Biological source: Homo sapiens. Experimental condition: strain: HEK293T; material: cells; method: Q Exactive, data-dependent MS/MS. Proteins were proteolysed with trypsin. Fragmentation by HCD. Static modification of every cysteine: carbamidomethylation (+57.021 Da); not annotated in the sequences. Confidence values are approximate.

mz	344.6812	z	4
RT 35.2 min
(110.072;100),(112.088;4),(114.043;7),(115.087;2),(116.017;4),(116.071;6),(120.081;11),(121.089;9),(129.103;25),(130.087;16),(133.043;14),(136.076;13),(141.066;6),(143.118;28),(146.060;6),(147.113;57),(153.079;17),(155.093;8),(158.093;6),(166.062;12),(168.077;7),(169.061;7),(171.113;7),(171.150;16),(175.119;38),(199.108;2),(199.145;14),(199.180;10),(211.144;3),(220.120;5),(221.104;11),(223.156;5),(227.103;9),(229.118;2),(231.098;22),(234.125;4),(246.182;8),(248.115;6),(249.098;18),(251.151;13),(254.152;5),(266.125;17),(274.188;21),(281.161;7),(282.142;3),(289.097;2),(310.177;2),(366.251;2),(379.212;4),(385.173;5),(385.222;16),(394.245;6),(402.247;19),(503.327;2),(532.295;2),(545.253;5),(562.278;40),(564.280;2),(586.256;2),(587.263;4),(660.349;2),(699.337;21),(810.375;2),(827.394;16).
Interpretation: QGLIHQHCQVR
Probability: 99%
Modified residues: only the fixed ones; Calculated mass: 1374.6939 Da; Cleavages seen: 6 of 10; Protein: tRNA (32-2'-O)-methyltransferase regulator THADA (THADA, Q6YHU6); Residues: 628-638; Organism: Homo sapiens; Precursor neutral mass: 1374.696 Da; Stretches of unproven order: Q1-H5
Interpreted peaks:
(110.072;100) <Imm-H>,(112.088;4) <Imm-R-NH3>,(114.043;7) <?>,(115.087;2) <?>,(116.017;4) <?>,(116.071;6) <?>,(120.081;11) <?>,(121.089;9) <?>,(129.103;25) <?>,(130.087;16) <?>,(133.043;14) <Imm-C(cam)>,(136.076;13) <?>,(141.066;6) <?>,(143.118;28) <internal GL-CO>,(146.060;6) <?>,(147.113;57) <?>,(153.079;17) <?>,(155.093;8) <?>,(158.093;6) <a2+>,(166.062;12) <?>,(168.077;7) <b2-H2O+>,(169.061;7) <b2-NH3+>,(171.113;7) <internal GL>,(171.150;16) <?>,(175.119;38) <y1+>,(199.108;2) <?>,(199.145;14) <?>,(199.180;10) <?>,(211.144;3) <?>,(220.120;5) <?>,(221.104;11) <?>,(223.156;5) <internal IH-CO>,(227.103;9) <?>,(229.118;2) <?>,(231.098;22) <?>,(234.125;4) <?>,(246.182;8) <?>,(248.115;6) <?>,(249.098;18) <?>,(251.151;13) <internal IH>,(254.152;5) <?>,(266.125;17) <internal HQ>,(274.188;21) <y2+>,(281.161;7) <b3-H2O+>,(282.142;3) <b3-NH3+>,(289.097;2) <internal CQ>,(310.177;2) <?>,(366.251;2) <?>,(379.212;4) <internal IHQ>,(385.173;5) <?>,(385.222;16) <y3-NH3+>,(394.245;6) <b4-H2O+>,(402.247;19) <y3+>,(503.327;2) <?>,(532.295;2) <?>,(545.253;5) <y4-NH3+>,(562.278;40) <y4+>,(564.280;2) <?>,(586.256;2) <?>,(587.263;4) <?>,(660.349;2) <b6-NH3+>,(699.337;21) <y5+>,(810.375;2) <y6-NH3+>,(827.394;16) <y6+>.